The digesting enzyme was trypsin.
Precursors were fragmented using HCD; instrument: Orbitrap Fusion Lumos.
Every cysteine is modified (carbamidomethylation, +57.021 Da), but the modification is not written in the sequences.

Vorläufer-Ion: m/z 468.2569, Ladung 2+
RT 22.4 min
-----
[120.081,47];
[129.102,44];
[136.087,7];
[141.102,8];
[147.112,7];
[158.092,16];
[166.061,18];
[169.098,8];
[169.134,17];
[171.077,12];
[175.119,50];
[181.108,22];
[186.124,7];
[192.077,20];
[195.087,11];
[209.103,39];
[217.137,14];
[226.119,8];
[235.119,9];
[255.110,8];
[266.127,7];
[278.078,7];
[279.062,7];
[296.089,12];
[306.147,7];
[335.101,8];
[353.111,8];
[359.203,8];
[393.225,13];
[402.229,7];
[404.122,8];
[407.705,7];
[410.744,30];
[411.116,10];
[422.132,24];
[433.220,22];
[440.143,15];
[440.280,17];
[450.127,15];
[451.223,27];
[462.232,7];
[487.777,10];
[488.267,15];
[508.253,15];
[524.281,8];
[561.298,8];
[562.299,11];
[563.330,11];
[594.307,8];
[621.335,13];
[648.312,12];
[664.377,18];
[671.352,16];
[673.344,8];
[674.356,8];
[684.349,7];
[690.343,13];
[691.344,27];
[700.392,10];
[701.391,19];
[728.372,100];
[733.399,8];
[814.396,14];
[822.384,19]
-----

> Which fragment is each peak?
y1 = 175.12, y4 = 563.33, y5 = 664.38, y6^2+ = 410.74, b5 = 648.31, y1-17 = 158.09, y6-17^2+ = 402.23, b2-17 = 255.11, imm F = 120.08

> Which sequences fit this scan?
DRTFQLR
Confidence: 99%
Could also be: none in contention
Probably co-isolated: AHGFTFTR/2 at m/z 468.74, with b2 = 209.10, b3 = 266.13, y4 = 524.28, y5 = 671.35, y6 = 728.37